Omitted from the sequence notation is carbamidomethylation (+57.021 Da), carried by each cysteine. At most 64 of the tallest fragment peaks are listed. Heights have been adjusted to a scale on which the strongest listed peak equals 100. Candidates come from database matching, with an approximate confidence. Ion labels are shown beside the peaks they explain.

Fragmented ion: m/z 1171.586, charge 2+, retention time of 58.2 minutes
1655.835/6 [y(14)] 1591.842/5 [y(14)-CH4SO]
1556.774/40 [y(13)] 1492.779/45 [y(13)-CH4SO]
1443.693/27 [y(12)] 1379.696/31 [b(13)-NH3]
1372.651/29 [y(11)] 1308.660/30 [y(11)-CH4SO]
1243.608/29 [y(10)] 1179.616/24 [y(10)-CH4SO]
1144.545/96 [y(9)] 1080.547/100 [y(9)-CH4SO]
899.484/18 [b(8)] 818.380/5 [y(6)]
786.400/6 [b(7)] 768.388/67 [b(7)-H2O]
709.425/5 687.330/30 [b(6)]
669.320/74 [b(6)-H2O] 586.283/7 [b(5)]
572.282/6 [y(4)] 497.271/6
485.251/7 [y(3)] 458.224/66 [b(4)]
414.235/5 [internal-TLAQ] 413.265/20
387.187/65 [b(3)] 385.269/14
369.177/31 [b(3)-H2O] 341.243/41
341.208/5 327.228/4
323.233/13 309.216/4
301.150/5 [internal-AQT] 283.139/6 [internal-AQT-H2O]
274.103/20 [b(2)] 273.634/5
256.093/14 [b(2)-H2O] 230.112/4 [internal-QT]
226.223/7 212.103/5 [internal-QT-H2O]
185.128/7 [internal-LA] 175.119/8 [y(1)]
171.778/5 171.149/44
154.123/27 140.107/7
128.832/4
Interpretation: [Carbamyl]-ETLAQTVLAEVPTQM[Oxidation]VSYFR - probable, 90%
Modified residues: carbamylation on the N-terminus and oxidation on M15
Share of listed intensity explained: 81%
Bond coverage: 14 of 19
Protein match: Copine-1 (Cpne1, Q8C166)
Location: 494-513
Protein's organism: Mus musculus
Measured neutral mass: 2341.157 Da
Order not shown by the fragments: E1-T2, P12-Q14, M15-V16, Y18-F19

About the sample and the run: The biological material was derived from Mus musculus. The peptides result from digestion with trypsin. Fragmentation method: HCD.